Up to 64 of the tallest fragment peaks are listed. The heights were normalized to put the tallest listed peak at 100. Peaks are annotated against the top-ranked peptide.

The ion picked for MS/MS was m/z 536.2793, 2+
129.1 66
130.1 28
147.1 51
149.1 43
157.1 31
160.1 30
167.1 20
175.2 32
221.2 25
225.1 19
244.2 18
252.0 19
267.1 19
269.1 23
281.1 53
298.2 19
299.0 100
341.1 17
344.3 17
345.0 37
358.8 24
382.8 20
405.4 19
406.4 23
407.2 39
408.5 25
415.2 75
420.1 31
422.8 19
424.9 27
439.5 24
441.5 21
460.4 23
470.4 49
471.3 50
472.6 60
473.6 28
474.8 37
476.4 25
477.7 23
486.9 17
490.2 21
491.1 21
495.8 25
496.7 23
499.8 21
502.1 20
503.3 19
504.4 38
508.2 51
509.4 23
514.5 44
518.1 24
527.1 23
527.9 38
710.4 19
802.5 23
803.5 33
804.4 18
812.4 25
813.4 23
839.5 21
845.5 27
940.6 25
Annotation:
mz,ion
129.1,y1-H2O
147.1,y1
420.1,y7^2
940.6,y8
812.4,b7
460.4,y4
839.5,y7
710.4,y6
344.3,b3-H2O
Proposed peptide: MTEHLEAIK (almost certain, 98%)
Chemical formula: C46H78N12O15S
Mass error: +0.9 ppm
Matched intensity: 14%
Bonds covered: 6 of 8
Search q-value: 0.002
Neutral mass: 1070.544 Da
Residues the ladder does not order: H4-L5, E6-A7

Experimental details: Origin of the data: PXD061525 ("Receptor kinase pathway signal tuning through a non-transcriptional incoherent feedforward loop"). Taxon: Arabidopsis thaliana. The protease used was trypsin. Recorded on Orbitrap Fusion. Fragments were measured at unit resolution, so match them within 0.5 m/z.